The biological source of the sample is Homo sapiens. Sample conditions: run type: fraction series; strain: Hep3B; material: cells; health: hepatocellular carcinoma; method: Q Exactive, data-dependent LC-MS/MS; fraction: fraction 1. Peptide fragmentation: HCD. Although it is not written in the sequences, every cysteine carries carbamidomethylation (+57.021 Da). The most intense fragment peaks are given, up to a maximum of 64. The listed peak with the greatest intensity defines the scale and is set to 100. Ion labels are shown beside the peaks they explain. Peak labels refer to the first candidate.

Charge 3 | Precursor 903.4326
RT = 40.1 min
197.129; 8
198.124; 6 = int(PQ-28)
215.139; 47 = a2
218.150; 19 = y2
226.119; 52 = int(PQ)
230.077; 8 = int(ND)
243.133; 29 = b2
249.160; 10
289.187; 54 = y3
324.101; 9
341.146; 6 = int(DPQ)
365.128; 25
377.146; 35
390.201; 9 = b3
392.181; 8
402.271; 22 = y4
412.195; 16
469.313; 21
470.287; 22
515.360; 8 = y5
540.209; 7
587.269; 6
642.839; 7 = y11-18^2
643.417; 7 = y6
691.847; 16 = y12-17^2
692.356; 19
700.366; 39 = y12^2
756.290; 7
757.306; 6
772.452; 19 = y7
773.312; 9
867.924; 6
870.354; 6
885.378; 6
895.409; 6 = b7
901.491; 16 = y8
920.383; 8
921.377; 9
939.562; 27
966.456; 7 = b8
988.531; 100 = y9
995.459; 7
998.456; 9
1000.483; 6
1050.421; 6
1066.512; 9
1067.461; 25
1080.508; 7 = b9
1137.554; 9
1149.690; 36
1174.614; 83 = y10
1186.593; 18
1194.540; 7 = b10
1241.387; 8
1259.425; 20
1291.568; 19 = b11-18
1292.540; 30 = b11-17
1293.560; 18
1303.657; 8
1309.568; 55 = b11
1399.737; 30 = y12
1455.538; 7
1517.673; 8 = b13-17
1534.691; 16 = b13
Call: ELFFKDDANNDPQWSEEQLIAAK
Conf.: 99%
Modified residues: none | Formula: C121H178N30O41 | Calculated mass: 2707.2766 Da | Explained intensity: 62% | Bond coverage: 16 of 22 | Taxon: Homo sapiens | Order not fixed by the main ion series: E1-L2, F4-D7, P12-Q13, A22-K23